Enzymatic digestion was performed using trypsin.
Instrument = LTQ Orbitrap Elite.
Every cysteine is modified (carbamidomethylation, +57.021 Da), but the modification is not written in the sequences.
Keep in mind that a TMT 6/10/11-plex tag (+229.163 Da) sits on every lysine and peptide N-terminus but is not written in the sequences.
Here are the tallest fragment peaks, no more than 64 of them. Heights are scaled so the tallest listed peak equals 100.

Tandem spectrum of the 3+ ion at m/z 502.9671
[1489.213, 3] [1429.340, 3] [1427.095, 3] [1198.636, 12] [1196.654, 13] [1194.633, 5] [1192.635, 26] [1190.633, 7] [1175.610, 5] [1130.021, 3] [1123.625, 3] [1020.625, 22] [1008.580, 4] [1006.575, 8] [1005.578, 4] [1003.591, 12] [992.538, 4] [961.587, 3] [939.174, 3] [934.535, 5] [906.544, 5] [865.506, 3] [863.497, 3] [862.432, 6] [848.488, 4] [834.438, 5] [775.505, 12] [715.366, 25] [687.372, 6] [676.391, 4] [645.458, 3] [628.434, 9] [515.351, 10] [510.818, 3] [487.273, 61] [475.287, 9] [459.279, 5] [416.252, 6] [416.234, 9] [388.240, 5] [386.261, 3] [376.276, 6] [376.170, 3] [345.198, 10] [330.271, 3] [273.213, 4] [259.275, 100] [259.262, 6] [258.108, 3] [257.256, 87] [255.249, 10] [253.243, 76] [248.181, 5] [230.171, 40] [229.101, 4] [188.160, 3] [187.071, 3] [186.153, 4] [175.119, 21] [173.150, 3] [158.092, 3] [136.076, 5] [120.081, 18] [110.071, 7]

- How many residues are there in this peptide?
  The peptide is 9 residues long.

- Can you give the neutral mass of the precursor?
  The neutral mass is 1505.879 Da, from (m/z − 1.00728) × 3.

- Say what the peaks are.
  175.12 y1+ +R, 645.46 y3+ +LK, 1020.63 y6+ +PMF, 510.82 y6++, 345.20 b1+ +D, 416.23 b2+ +A, 487.27 b3+ +A, 715.37 b5+ +PM, 862.43 b6+ +F, 158.09 y1-NH3+, 515.35 y2-NH3+, 628.43 y3-NH3+, 775.51 y4-NH3+, 906.54 y5-NH3+, 1003.59 y6-NH3+, 388.24 a2+, 459.28 a3+, 687.37 a5+, 834.44 a6+, 376.17 int. PMF, 120.08 immonium F, 230.17 tag ion

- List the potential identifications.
  #1 DAAPMFLKR | 99%

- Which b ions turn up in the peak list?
  b1, b2, b3, b5 and b6.

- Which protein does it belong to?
  EF-hand domain-containing family member C2 (MGAL_10B086786, A0A8B6FB46), residues 285 to 293 (other genes whose proteins hold it: 1).

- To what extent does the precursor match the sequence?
  Compared with the calculated m/z (502.9671), the error amounts to 0.0 ppm.

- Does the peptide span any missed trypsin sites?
  1 missed, following K8.